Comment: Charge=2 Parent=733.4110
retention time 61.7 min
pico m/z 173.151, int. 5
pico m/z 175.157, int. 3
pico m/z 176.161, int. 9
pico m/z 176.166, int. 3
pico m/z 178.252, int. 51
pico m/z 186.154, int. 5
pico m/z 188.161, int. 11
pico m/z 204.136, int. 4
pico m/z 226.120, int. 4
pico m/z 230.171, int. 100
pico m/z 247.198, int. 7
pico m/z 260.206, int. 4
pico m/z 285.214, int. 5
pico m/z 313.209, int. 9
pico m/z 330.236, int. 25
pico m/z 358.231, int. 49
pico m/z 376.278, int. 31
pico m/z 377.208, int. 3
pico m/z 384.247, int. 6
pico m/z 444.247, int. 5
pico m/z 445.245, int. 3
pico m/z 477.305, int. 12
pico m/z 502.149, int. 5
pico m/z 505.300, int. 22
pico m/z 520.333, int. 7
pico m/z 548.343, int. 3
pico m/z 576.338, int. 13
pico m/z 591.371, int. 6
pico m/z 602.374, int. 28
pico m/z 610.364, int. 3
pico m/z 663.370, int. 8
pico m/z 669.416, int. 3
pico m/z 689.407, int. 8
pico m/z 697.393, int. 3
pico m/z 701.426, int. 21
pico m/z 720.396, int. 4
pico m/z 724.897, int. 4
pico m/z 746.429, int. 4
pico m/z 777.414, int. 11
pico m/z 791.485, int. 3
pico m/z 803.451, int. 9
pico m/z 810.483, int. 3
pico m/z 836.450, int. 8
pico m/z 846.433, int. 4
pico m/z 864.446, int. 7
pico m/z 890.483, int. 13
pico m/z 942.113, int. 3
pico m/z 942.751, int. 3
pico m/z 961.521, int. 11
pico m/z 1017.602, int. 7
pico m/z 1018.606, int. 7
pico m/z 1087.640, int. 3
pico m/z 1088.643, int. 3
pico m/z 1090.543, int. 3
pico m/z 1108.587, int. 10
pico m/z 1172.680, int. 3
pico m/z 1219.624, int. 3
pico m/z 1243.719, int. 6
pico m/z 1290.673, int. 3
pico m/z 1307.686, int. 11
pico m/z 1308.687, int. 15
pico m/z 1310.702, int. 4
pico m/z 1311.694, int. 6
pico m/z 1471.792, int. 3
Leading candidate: [TMT6plex]-QFASGGSPQ[Deamidated]K[TMT6plex] (confidence 98%)
Modified residues: a TMT 6/10/11-plex tag on the N-terminus, deamidation on Q9 and a TMT 6/10/11-plex tag on K10
Elemental formula: C59[13C]8H106N14[15N]2O20
Calculated mass: 1464.7978 Da
Explained intensity: 59%
Backbone bonds with an ion: 8 of 9
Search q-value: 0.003
Protein match: Small ribosomal subunit protein uS12 (rpsL, B8G1W1)
Protein positions: 35-44
Protein's organism: Desulfitobacterium hafniense
Order not shown by the fragments: P8-Q9
Fragment annotation: [(230.171, "whole tag"), (330.236, "a1"), (358.231, "b1"), (376.278, "y1"), (477.305, "a2"), (505.300, "b2"), (548.343, "a3"), (576.338, "b3"), (602.374, "y3"), (663.370, "b4"), (689.407, "y4"), (720.396, "b5"), (724.897, "precursor-NH3++"), (746.429, "y5"), (777.414, "b6"), (803.451, "y6"), (836.450, "a7"), (846.433, "b7-H2O"), (864.446, "b7"), (890.483, "y7"), (961.521, "y8"), (1090.543, "b9"), (1108.587, "y9")]

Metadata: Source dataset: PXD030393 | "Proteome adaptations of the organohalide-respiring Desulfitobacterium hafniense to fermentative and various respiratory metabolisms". Material from Desulfitobacterium hafniense DCB-2 was analysed. The peptides come from proteins digested with trypsin. How were the spectra acquired? On Orbitrap Fusion Lumos, using HCD.